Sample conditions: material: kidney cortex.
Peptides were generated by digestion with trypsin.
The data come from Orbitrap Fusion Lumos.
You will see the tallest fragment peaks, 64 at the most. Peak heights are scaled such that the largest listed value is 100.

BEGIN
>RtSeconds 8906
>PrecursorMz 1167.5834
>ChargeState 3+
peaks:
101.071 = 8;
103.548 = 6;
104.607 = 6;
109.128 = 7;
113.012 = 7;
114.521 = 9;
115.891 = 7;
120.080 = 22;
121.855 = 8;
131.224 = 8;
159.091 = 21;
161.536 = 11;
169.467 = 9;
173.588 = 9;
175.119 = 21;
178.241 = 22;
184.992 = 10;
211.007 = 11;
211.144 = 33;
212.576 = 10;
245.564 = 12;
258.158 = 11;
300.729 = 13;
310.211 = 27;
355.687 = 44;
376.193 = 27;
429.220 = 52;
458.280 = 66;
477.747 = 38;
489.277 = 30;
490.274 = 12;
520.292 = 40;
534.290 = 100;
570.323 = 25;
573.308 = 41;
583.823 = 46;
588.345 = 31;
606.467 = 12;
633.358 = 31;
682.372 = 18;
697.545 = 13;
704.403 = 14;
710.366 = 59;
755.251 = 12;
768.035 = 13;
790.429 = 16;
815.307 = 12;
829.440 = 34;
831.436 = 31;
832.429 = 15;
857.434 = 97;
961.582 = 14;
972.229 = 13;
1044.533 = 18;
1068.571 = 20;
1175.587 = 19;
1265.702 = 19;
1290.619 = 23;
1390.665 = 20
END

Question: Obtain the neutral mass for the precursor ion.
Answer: Using (m/z − 1.00728) × 3, the mass is 3499.728 Da.

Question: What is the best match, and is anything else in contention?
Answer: [TMT6plex]-LN[Deamidated]DHFPLVVWQTGSGTQTNMNVNEVISNR 0.98

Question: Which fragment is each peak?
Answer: 101.071 (imm Q), 120.080 (imm F), 159.091 (imm W), 175.119 (y1), 211.144 (PL internal), 310.211 (PLV internal), 355.687 (b4 2+), 376.193 (y3), 429.220 (b5 2+), 458.280 (b2), 477.747 (b6 2+), 489.277 (y4), 534.290 (b7 2+), 573.308 (b3), 583.823 (b8 2+), 588.345 (y5), 633.358 (b9 2+), 682.372 (a4), 710.366 (b4), 790.429 (b11 2+), 829.440 (a5), 831.436 (y7), 832.429 (b12-NH3 2+), 857.434 (b5), 1044.533 (y9), 1175.587 (y10), 1265.702 (b9), 1390.665 (y12)

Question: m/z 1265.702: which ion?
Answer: The peak at m/z 1265.702 belongs to b9, i.e. the first 9 residues (LNDHFPLVV), charge 1+.

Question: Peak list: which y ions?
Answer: y1, y3, y4, y5, y7, y9, y10 and y12.